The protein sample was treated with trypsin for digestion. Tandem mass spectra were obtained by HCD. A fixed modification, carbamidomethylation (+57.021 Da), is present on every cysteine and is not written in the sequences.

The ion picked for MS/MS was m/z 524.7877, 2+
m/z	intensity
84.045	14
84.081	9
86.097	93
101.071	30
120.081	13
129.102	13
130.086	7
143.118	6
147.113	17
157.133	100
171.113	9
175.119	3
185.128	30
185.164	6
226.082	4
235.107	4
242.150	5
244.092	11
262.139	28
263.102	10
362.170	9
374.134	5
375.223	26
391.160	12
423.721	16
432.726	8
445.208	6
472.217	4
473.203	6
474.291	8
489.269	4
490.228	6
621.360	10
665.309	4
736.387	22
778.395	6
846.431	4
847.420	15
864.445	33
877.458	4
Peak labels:
84.045: Imm-Q-NH3
84.081: Imm-K-NH3
86.097: Imm-L/I
101.071: Imm-Q
120.081: Imm-F
129.102: y1-H2O
130.086: y1-NH3
147.113: y1
157.133: a2
185.128: b2
235.107: internal-DF-CO
242.150: internal-LQ
244.092: internal-QD
262.139: y2
263.102: internal-DF
362.170: internal-DFV
375.223: y3
391.160: internal-QDF
423.721: y7-H2O++
432.726: y7++
474.291: y4
489.269: y8++
490.228: internal-QDFV
621.360: y5
736.387: y6
846.431: y7-H2O
847.420: y7-NH3
864.445: y7
Top candidate: ALQDFVIDK - firm
PTMs: none | Theoretical neutral mass: 1047.5601 Da | Share of listed intensity explained: 90% | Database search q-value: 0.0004 | Precursor neutral mass: 1047.561 Da | Residues whose order the peaks leave open: none